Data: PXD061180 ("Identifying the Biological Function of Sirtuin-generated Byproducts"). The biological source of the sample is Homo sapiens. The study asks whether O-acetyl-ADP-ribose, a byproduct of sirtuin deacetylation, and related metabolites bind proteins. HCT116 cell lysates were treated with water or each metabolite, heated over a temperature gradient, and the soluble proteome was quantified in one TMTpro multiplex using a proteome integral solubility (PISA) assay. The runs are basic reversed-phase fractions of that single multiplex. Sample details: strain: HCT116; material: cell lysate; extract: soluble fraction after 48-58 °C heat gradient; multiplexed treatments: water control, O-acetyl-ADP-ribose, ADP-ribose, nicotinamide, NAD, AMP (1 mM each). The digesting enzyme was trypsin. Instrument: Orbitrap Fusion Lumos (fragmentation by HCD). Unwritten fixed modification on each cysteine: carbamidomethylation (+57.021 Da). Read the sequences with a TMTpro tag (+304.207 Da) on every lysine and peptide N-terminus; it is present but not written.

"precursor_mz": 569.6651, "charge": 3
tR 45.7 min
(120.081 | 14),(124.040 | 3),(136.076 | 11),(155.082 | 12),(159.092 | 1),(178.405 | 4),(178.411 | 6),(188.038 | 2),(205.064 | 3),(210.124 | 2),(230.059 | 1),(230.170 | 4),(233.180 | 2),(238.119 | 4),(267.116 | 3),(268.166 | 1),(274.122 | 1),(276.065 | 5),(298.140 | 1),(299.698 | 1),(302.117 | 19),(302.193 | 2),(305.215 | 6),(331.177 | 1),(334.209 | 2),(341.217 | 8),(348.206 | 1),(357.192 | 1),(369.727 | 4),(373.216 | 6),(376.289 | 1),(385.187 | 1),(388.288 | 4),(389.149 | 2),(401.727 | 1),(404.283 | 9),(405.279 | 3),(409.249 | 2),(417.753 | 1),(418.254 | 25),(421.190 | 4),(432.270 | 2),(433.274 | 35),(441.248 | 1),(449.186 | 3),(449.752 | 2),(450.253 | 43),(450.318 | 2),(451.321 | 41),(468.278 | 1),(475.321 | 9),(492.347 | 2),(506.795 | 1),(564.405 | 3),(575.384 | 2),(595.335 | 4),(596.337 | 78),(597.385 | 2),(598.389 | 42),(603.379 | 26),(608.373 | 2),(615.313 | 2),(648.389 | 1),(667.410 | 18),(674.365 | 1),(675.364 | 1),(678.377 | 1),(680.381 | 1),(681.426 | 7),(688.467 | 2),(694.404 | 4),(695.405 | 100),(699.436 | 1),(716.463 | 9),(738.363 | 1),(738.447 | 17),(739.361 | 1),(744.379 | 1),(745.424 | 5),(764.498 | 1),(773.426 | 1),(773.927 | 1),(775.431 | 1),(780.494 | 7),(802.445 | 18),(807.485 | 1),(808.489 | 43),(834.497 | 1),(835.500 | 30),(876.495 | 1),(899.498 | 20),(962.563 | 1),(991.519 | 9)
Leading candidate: QYVIPGM(ox)FK
Estimated probability: 0.99
Mods: oxidation on M7
Molecular formula: C68[13C]14H129N13[15N]4O19S
Precursor mass error: +0.7 ppm
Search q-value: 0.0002
From protein: Cytoplasmic aconitate hydratase (ACO1, P21399)
Position in protein: 602-610
Protein's organism: Homo sapiens
Peak annotations: y1+ at 451.321, y2+ at 598.389, y2++ at 299.698, y3+ at 745.424, y3++ at 373.216, y4+ at 802.445, y4++ at 401.727, y5+ at 899.498, y5++ at 450.253, y6++ at 506.795, b1+ at 433.274, b2+ at 596.337, b3+ at 695.405, b4+ at 808.489, b6+ at 962.563, y3-CH4SO+ at 681.426, y3-CH4SO++ at 341.217, y4-CH4SO+ at 738.447, y4-CH4SO++ at 369.727, y5-CH4SO+ at 835.500, y5-CH4SO++ at 418.254, b3-NH3+ at 678.377, a1+ at 405.279, a3+ at 667.410, a4+ at 780.494, internal-PG at 155.082, internal-GM(ox) at 205.064, internal-IPG at 268.166, internal-PGM(ox) at 302.117, internal-PGM(ox)F at 449.186, imm. F at 120.081, imm. Y at 136.076, whole tag at 305.215